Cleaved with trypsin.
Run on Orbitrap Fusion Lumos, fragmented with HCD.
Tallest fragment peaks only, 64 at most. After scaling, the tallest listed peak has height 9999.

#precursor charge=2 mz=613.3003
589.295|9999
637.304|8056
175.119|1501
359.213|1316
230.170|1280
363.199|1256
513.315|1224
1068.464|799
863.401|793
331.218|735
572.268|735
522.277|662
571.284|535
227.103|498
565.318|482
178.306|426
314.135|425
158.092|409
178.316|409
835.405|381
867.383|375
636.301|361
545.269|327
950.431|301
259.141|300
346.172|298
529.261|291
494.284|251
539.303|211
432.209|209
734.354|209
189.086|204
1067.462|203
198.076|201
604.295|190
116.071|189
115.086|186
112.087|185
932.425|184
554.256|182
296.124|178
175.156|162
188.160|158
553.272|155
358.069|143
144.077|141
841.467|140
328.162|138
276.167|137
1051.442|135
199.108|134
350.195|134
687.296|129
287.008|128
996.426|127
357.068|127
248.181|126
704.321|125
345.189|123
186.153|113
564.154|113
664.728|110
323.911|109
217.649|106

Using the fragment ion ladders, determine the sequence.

A neutral mass of 1224.586 Da follows from the precursor at m/z 613.3003 with charge 2+.

Take water plus a proton (19.018) as the start and read the y series from the C-terminus:
y1 175.119: +156.101 = R
y2 276.167: +101.048 = T
y3 363.199: +87.032 = S
y5 589.295: +226.096 = maybe E + P; order not shown
y6 704.321: +115.026 = D
y7 867.383: +163.062 = Y
Interval from the last y ion to the full peptide (MH+): 358.21 = E with the terminal +229.16

b fragments, read from the N-terminus, starting with one proton (1.007):
b1 359.213: +358.206 = E with the terminal +229.16
b2 522.277: +163.064 = Y
b3 637.304: +115.027 = D
b4 734.354: +97.050 = P
b5 863.401: +129.047 = E
b6 950.431: +87.030 = S
(MH+ - H2O) less the final b ion: 257.15 = maybe R + T; order not shown

Matched to (tmt)-EYDPESTR, 1224.583 Da calc.

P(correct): 0.99
Interpreted peaks: R-NH3 immonium 112.087, y1-NH3 158.092, y1 175.119, internal ST 189.086, internal PE-CO 199.108, internal PE 227.103, cleaved tag 230.170, y2-NH3 259.141, y2 276.167, internal PES-H2O 296.124, internal PES 314.135, a1 331.218, y3-H2O 345.189, y3-NH3 346.172, b1 359.213, y3 363.199, a2 494.284, b2 522.277, y5-H2O 571.284, y5-NH3 572.268, y5 589.295, precursor-H2O²⁺ 604.295, b3 637.304, y6-NH3 687.296, y6 704.321, b4 734.354, a5 835.405, b5 863.401, y7 867.383, b6-H2O 932.425, b6 950.431